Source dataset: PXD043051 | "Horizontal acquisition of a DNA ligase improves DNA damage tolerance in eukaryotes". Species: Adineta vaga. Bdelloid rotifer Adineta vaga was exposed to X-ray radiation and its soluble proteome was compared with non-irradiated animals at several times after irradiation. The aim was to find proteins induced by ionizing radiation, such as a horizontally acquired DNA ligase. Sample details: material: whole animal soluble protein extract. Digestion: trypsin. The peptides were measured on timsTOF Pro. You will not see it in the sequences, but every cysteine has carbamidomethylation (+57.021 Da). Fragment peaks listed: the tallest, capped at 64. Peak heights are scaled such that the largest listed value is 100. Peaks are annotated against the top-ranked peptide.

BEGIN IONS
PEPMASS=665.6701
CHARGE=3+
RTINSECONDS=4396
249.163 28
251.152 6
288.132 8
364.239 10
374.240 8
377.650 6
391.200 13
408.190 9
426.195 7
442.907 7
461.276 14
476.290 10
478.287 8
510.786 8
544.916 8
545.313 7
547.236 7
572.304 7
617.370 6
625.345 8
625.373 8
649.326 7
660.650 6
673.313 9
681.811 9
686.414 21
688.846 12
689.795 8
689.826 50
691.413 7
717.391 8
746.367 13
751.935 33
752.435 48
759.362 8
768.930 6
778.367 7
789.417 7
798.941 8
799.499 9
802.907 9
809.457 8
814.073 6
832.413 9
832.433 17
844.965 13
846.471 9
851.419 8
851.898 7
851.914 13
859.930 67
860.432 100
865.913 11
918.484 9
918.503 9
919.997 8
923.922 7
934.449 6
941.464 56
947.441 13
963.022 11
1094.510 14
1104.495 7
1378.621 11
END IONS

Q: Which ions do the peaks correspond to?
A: a2 249.163, y3 374.240, b3 391.200, y4 461.276, y5-NH3 572.304, b5 617.370, y11(2+) 689.826, y6 717.391, y12(2+) 746.367, b12-NH3(2+) 759.362, y13(2+) 802.907, y7 832.413, y14-NH3(2+) 851.419, b14-H2O(2+) 851.914, y14(2+) 859.930, y14(2+) iso1 860.432, y15(2+) 941.464, y8 947.441, y9 1094.510, y11 1378.621

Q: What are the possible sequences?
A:
  LYNLIHFFDDQQSVQK: almost certain, 99%

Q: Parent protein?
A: Glutathione S-transferase (EDS130_LOCUS9761, A0A815J8I8, Adineta ricciae), residues 166 to 181; number of other genes with the same peptide: 1.